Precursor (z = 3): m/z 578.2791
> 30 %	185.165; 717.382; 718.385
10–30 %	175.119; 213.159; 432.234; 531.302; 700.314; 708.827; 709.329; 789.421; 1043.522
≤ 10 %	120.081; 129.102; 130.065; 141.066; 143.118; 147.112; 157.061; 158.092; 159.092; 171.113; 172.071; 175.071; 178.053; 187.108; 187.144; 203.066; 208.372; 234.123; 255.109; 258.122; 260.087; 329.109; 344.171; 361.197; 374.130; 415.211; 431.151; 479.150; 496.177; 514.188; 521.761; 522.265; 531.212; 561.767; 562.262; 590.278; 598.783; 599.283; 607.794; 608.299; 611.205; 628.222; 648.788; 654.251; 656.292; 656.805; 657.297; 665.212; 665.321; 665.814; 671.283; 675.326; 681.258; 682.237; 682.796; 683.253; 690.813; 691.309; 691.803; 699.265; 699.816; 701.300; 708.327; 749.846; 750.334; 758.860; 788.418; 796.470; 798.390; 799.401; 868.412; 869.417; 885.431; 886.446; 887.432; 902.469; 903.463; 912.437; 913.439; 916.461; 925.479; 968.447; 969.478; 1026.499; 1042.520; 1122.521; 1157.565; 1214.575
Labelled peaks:
mz,ion
143.118,VA-CO internal
158.092,y1-NH3
159.092,imm(W)
171.113,VA internal
172.071,GN internal
175.119,y1
185.165,a2
187.108,VS internal
213.159,b2
258.122,AW internal
260.087,SD(cam) internal
344.171,y2-NH3
361.197,y2
415.211,y3-NH3
431.151,SD(cam)GN internal
432.234,y3
531.302,y4
717.382,y5
788.418,y6
885.431,y7-NH3
902.469,y7
Putative peptide: IVSD(cam)GNGMNAWVAWR
Probability: 0.40
Also possible: (cam)-IVSDGNGMNAWVAWR - 0.25
These differ only in where the modification sits.
Precursor neutral mass: 1731.815 Da

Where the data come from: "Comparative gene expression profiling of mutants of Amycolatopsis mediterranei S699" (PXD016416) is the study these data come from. Species sampled: Amycolatopsis mediterranei S699. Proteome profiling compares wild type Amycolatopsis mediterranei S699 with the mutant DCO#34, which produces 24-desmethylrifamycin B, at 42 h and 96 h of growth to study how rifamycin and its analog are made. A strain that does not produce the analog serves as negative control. Sample details: material: cells. Protease for the digest: trypsin. Which instrument? Q Exactive.